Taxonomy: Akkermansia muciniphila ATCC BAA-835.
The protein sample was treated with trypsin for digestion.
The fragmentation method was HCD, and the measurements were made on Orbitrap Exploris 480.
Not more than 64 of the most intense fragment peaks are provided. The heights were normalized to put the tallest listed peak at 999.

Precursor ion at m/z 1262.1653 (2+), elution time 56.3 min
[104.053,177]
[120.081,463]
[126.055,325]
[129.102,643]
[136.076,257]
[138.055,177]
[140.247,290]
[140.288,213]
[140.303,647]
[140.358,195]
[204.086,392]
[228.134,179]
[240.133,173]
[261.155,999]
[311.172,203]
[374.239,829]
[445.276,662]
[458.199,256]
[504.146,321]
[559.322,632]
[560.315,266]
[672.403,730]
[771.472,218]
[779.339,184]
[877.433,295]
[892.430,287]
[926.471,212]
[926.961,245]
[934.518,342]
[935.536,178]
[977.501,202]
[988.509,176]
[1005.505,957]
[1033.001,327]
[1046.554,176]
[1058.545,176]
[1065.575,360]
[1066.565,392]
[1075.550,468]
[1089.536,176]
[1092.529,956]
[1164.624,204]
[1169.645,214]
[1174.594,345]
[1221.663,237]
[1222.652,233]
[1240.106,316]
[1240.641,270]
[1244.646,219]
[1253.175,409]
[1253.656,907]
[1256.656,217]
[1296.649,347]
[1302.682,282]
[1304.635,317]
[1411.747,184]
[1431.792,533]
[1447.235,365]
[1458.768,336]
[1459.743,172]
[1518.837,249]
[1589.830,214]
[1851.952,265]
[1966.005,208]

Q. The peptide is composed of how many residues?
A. The peptide is 24 residues long.

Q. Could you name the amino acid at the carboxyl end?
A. K (lysine).

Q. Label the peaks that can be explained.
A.
- imm(M), 104.053
- y1-H2O, 129.102
- imm(Y), 136.076
- internal LN, 228.134
- y3, 261.155
- y4, 374.239
- y5, 445.276
- b4, 458.199
- y6, 559.322
- y7, 672.403
- y8, 771.472
- b7, 779.339
- b8, 892.430
- b17^2, 926.471
- a9, 977.501
- b9, 1005.505
- y10, 1065.575
- b20^2, 1075.550
- b10, 1092.529
- y11, 1164.624
- y12, 1221.663
- precursor-H2O^2, 1253.175
- precursor-NH3^2, 1253.656
- b12, 1302.682
- y14, 1431.792
- b14, 1458.768
- y15, 1518.837
- b17, 1851.952

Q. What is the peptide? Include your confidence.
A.
  GERDGYTLLSPLGVMYVLNALGGK (confidence 99%)

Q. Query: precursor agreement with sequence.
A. By calculation the m/z is 1262.1674, which means an error of -1.7 ppm.

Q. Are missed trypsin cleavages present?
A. Missed cleavage count: 1; located after R3.